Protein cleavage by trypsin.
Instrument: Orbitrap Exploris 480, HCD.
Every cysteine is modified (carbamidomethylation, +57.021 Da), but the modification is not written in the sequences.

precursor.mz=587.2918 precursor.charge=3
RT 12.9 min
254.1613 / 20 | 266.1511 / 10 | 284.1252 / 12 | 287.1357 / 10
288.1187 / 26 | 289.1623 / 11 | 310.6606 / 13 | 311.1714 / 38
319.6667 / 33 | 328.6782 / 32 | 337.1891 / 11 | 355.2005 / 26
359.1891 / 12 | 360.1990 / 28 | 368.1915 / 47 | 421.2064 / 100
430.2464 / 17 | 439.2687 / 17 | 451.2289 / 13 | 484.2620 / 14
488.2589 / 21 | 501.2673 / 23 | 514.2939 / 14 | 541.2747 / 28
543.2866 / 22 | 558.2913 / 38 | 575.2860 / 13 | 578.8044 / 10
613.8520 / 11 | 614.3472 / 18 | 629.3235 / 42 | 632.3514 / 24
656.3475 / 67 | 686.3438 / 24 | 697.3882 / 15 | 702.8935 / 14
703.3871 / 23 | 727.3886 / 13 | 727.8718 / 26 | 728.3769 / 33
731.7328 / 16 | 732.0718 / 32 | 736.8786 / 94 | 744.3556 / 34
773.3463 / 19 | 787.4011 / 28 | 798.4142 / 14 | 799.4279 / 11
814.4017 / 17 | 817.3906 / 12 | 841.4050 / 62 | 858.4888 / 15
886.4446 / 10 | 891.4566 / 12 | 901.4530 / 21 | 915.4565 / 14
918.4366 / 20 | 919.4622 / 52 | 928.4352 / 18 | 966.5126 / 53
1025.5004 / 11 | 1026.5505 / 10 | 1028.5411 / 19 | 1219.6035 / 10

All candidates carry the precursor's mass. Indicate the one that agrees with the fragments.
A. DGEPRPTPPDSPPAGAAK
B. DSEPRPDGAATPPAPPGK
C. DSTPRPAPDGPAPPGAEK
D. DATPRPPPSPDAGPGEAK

D - DATPRPPPSPDAGPGEAK. Compare the matched b and y ions: 1 for A, 0 for B, 1 for C and 16 for D.

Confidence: 0.99
Peak identities:
421.2064 y9 2+
736.8786 y15 2+
841.4050 y9
919.4622 b9
368.1915 b7 2+
629.3235 y7
558.2913 y6
744.3556 y8
728.3769 y15-H2O 2+ 13C
319.6667 b6 2+
787.4011 y16 2+
541.2747 b5
288.1187 b3
727.8718 y15-H2O 2+
632.3514 int(PRPPPS)
501.2673 y5
901.4530 b9-H2O
254.1613 int(PR)
928.4352 y10
814.4017 y17-NH3 2+
451.2289 b9-H2O 2+
310.6606 b6-H2O 2+
359.1891 b7-H2O 2+
284.1252 int(PDA)
1025.5004 y11
1219.6035 y13